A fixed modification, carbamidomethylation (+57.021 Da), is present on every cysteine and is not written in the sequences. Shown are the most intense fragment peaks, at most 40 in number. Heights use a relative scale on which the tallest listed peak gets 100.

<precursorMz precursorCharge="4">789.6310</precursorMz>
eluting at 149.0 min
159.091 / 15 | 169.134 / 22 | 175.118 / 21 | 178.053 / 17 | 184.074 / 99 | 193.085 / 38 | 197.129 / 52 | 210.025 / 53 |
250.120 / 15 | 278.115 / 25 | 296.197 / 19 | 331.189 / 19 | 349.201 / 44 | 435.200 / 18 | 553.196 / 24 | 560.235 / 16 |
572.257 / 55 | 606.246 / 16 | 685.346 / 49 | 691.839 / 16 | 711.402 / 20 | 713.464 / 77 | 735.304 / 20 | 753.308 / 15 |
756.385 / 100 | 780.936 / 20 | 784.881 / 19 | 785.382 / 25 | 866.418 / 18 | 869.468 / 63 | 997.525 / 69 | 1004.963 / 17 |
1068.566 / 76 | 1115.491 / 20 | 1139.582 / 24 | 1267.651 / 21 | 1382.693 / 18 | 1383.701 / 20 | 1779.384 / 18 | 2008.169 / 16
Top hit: FEEM[Oxidation]SIVPVVYNYWDQAAQIALHMER [firm, 99%]
Modifications: oxidation on M4 | Chemical formula: C143H211N35O42S2 | Calculated monoisotopic mass: 3154.4892 Da | Precursor error: +1.8 ppm | Backbone bonds with an ion: 16 of 25 | Measured neutral mass: 3154.495 Da | Stretches of unproven order: F1-M4, S5-I6, V7-V10, Y11-N12, M24-E25
Identified fragments: 159.09 immonium W, 169.13 int. VP-CO, 175.12 y1, 197.13 int. VP, 250.12 int. YN-CO, 278.12 int. YN, 296.20 int. VPV, 435.20 y3, 553.20 b4, 572.26 y4, 685.35 y5, 691.84 y12 2+, 735.30 b6-H2O, 753.31 b6, 756.39 y6, 784.88 y13 2+, 785.38 p-NH3 4+, 866.42 y14 2+, 869.47 y7, 997.53 y8, 1004.96 y16 2+, 1068.57 y9, 1139.58 y10, 1267.65 y11, 1382.69 y12, 1383.70 y12 M+1

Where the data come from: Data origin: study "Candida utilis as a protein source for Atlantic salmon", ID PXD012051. organism=Salmo salar. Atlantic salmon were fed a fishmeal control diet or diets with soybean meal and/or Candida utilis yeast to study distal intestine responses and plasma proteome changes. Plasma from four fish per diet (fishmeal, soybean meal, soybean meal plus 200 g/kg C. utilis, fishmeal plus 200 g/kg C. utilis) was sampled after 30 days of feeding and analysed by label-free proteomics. The sample was digested using trypsin. Instrument | Q Exactive.